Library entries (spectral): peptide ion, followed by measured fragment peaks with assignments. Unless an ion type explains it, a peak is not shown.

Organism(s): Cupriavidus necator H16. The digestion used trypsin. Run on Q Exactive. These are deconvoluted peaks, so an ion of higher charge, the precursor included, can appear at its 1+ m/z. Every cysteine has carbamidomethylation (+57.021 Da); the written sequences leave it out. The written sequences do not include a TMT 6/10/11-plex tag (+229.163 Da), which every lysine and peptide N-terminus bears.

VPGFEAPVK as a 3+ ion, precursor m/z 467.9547
mass=102.056, height=385 = immonium E
mass=120.082, height=679 = immonium F
mass=155.082, height=105 = internal-PG
mass=169.134, height=276 = internal-PV-CO
mass=197.129, height=66 = internal-PV
mass=230.171, height=529 = cleaved tag
mass=277.119, height=39 = internal-FE
mass=301.245, height=282 = a1
mass=302.151, height=62 = internal-PGF
mass=329.240, height=743 = b1
mass=376.277, height=829 = y1
mass=431.194, height=67 = internal-PGFE
mass=475.346, height=497 = y2
mass=483.315, height=583 = b3
mass=572.399, height=1000 = y3
mass=602.388, height=190 = a4
mass=630.384, height=438 = b4
mass=643.435, height=78 = y4
mass=731.430, height=94 = a5
mass=759.426, height=336 = b5
mass=830.461, height=44 = b6
ID confidence: high

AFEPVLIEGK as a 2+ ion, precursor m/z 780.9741
mass=120.082, height=67 = immonium F
mass=169.135, height=61 = internal-PV-CO
mass=197.130, height=73 = internal-PV
mass=230.172, height=736 = cleaved tag
mass=273.214, height=155 = a1
mass=301.209, height=335 = b1
mass=310.214, height=73 = internal-PVL
mass=376.278, height=142 = y1
mass=420.283, height=79 = a2
mass=433.300, height=264 = y2
mass=448.279, height=214 = b2
mass=544.332, height=34 = y3-H2O
mass=549.327, height=187 = a3
mass=562.342, height=206 = y3
mass=577.321, height=467 = b3
mass=674.374, height=74 = b4
mass=675.426, height=147 = y4
mass=745.447, height=75 = a5
mass=773.442, height=143 = b5
mass=788.511, height=118 = y5
mass=886.527, height=166 = b6
mass=984.632, height=341 = y7
mass=999.613, height=72 = b7
mass=1113.676, height=49 = y8
mass=1128.655, height=62 = b8
mass=1260.744, height=64 = y9
mass=1560.948, height=1000 = prec
ID confidence: high